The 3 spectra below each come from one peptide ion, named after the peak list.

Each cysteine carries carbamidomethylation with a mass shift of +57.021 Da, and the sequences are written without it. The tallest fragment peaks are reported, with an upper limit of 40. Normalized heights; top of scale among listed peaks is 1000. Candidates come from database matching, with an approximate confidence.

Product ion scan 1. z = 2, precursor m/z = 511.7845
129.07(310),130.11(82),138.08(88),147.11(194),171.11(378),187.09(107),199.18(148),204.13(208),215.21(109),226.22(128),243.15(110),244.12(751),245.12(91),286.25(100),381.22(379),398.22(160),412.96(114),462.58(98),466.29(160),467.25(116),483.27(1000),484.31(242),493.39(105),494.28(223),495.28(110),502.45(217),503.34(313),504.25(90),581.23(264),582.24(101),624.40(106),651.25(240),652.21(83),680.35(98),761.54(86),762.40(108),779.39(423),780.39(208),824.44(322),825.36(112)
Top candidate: VVSIHQDPK
Match probability: 99%
Modified residues: none
What each peak is:
129.07: y1-H2O
147.11: y1
171.11: a2
199.18: b2
226.22: y2-H2O
244.12: y2
286.25: b3
381.22: b4-H2O
412.96: y7^2
624.40: y5
762.40: b7-NH3
779.39: b7
780.39: b7 13C
824.44: y7
825.36: y7 13C

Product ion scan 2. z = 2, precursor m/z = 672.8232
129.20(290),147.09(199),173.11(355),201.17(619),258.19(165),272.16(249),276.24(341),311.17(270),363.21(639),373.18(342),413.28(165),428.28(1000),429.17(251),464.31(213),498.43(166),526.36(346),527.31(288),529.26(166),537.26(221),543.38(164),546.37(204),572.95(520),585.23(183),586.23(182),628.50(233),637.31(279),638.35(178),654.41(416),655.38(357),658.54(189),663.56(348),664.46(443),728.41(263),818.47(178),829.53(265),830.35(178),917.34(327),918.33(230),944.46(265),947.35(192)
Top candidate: AEAEDTGKDPVGR
Match probability: 99%
Modified residues: none
What each peak is:
173.11: a2
201.17: b2
272.16: b3
373.18: a4
428.28: y4
429.17: y4 13C
537.26: y10^2
543.38: y5
572.95: y11^2
628.50: y12-H2O^2
637.31: y12^2
654.41: y6-NH3
663.56: prec-H2O^2
728.41: y7
829.53: y8
830.35: y8 13C
917.34: b9
918.33: b9 13C
944.46: y9

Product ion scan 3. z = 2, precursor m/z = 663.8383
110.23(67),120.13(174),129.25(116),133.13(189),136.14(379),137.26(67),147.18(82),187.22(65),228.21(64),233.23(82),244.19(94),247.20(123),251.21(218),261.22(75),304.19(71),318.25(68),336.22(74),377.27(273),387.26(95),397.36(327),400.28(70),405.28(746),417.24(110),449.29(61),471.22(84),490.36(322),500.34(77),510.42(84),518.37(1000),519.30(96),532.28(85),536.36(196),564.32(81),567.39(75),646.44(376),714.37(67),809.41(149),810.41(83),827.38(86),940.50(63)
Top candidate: KM(+15.99)EIYQKENK
Match probability: 98%
Modified residues: oxidation on M2
What each peak is:
129.25: y1-H2O
136.14: imm. Y
147.18: y1
244.19: y2-NH3
261.22: y2
377.27: a3
387.26: b3-H2O
405.28: b3
490.36: a4
518.37: y4 or b4
646.44: y5
809.41: b6 or y6

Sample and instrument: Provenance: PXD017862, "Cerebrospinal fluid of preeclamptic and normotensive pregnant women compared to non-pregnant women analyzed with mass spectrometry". The analysed material came from Homo sapiens. Digestion enzyme: trypsin. For these measurements the instrument was Orbitrap Fusion Lumos and fragmentation was done by HCD. Low-resolution MS/MS; allow 0.5 m/z on fragment masses.